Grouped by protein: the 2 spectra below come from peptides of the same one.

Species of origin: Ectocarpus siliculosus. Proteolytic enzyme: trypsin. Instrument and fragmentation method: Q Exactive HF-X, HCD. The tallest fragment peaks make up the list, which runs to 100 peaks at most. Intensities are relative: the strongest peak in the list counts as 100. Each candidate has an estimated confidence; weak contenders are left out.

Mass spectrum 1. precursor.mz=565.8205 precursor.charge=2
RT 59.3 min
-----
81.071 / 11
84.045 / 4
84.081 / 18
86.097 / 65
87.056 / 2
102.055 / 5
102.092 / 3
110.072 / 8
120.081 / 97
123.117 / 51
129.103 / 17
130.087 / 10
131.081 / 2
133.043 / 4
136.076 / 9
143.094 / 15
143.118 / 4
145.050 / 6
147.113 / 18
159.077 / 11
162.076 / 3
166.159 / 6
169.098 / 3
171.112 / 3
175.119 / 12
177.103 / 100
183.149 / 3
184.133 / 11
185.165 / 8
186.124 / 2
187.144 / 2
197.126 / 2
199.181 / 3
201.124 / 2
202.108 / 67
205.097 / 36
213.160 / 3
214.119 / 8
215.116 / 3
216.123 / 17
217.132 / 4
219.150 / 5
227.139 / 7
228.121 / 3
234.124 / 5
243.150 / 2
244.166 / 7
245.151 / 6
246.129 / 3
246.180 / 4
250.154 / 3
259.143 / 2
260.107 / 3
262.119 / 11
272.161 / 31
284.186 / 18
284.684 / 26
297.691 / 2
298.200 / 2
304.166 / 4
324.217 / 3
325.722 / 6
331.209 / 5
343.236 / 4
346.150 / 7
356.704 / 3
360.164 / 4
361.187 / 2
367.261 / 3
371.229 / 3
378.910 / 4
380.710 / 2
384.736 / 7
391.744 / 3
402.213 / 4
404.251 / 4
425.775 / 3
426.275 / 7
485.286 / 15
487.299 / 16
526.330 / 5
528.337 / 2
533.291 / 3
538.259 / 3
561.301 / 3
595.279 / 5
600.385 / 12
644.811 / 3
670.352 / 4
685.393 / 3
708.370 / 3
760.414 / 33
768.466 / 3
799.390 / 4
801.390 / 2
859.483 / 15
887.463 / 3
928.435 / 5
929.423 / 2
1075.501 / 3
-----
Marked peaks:
175.119 → y1 +R
331.209 → y3 +GV
487.299 → y5 +GV
600.385 → y6 +L
760.414 → y7 +C[Carbamidomethyl]
380.710 → y7^2
859.483 → y8 +V
159.077 → b2 +TG
272.161 → b3 +L
371.229 → b4 +V
131.081 → a2
244.166 → a3
343.236 → a4
214.119 → int. GVG
86.097 → immonium L/I
133.043 → immonium C(cam)
Proposed peptide: TGLVC[Carbamidomethyl]LGVGVR
Estimated confidence: 99%
Also possible: none
Apparently also in the isolation window: GFGFVNFEEHESAVK/3 at m/z 566.27, with y1 147.113, b2 205.097, y2 246.180, b3 262.119, y4 404.251, y5 533.291, y6 670.352, y7 799.390, y8 928.435, y9 1075.501

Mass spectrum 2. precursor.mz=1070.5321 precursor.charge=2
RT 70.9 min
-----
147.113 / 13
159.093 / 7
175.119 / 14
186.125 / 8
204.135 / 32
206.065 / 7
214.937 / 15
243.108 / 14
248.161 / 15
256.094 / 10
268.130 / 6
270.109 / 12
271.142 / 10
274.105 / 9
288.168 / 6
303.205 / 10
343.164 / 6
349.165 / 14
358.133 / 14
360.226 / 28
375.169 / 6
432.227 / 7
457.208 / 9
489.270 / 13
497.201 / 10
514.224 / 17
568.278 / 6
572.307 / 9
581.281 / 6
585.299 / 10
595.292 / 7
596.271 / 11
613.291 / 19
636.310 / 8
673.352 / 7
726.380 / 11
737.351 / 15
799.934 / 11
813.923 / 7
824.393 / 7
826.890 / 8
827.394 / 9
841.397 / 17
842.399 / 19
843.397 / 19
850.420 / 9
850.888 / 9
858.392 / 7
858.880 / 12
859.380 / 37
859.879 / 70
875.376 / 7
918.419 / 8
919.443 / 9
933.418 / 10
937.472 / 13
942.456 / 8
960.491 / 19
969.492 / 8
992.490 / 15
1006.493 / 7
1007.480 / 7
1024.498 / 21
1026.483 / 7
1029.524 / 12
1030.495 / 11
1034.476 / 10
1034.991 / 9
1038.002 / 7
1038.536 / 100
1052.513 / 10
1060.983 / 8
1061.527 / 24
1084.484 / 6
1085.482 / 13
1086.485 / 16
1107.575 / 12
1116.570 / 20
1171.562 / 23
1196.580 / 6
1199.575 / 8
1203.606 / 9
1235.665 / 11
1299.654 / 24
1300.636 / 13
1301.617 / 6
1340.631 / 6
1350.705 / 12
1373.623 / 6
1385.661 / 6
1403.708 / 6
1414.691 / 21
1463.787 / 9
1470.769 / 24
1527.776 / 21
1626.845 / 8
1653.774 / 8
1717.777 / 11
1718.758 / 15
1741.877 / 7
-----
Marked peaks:
147.113 → y1 +K
204.135 → y2 +G
303.205 → y3 +V
360.226 → y4 +G
489.270 → y5 +E
636.310 → y6 +M[Oxidation]
737.351 → y7 +T
850.420 → y8 +L
937.472 → y9 +S
1024.498 → y10 +S
1171.562 → y11 +F
1299.654 → y12 +K
1414.691 → y13 +D
1527.776 → y14 +L
1626.845 → y15 +V
813.923 → y15^2
1741.877 → y16 +D
992.490 → y18^2 +NQ
271.142 → b3 +GVN
514.224 → b5 +QD
613.291 → b6 +V
726.380 → b7 +L
841.397 → b8 +D
969.492 → b9 +K
1116.570 → b10 +F
1203.606 → b11 +S
1403.708 → b13 +SL
919.443 → b17^2
186.125 → y2-18
572.307 → y6-64
673.352 → y7-64
1006.493 → y10-18
1007.480 → y10-17
1107.575 → y11-64
1235.665 → y12-64
960.491 → y18-64^2
497.201 → b5-17
595.292 → b6-18
596.271 → b6-17
824.393 → b8-17
585.299 → a6
1038.536 → prec-64^2
1061.527 → prec-18^2
343.164 → int. QDV
457.208 → int. VNQD
Proposed peptide: GVNQDVLDKFSSLTM[Oxidation]EGVGK
Estimated confidence: 99%
Also possible: none

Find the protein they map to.
Similar to Chalcone Isomerase (CHI, D7G2G9).

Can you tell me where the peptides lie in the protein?
TGLVCLGVGVR (53-63), GVNQDVLDKFSSLTMEGVGK (143-162).

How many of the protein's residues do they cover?
Of 229 residues, they cover 31 (14%).